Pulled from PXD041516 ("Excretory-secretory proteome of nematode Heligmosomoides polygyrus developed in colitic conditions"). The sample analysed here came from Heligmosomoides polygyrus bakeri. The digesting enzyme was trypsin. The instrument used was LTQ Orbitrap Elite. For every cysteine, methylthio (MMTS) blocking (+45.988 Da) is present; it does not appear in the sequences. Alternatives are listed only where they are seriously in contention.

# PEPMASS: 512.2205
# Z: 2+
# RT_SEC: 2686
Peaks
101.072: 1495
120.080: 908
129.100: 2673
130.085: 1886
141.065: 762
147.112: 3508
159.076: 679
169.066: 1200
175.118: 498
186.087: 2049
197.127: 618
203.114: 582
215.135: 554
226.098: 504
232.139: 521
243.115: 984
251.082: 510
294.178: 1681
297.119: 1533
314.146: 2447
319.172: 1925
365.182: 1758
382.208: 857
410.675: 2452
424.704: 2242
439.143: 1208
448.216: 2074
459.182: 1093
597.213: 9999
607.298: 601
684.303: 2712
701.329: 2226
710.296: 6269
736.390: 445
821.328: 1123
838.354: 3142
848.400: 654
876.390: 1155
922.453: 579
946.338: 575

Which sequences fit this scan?
ANQLCESGR
How sure: 0.99
Competing matches: none close

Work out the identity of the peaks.
imm Q at 101.07; y1 at 175.12; b2 at 186.09; y2 at 232.14; b3-NH3 at 297.12; b3 at 314.15; y3 at 319.17; y7-H2O++ at 410.68; y4 at 448.22; y5 at 597.21; y6 at 710.30; y7-NH3 at 821.33; y7 at 838.35

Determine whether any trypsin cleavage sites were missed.
Zero missed sites.

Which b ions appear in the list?
b2 and b3.

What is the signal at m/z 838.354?
At m/z 838.354: y7, corresponding to the last 7 residues (QLCESGR), charge 1+.